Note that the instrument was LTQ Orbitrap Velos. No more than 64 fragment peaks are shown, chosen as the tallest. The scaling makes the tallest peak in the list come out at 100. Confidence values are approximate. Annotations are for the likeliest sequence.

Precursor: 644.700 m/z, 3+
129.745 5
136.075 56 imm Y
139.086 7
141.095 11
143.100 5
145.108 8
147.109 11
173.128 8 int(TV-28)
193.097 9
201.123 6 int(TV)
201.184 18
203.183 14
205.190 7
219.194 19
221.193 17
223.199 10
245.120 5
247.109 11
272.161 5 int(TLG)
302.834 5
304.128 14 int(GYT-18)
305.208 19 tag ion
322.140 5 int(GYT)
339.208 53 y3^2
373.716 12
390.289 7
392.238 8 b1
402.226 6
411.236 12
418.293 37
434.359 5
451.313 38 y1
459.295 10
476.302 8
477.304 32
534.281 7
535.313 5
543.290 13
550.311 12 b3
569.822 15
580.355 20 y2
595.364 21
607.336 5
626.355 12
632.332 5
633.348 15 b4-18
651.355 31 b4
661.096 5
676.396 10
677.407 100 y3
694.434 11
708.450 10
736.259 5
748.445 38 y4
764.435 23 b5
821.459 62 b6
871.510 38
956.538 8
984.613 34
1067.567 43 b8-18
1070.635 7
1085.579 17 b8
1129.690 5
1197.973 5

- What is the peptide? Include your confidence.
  {"[+304.2054]-SSATLGYTVAPEK[+304.2054]": "99%"}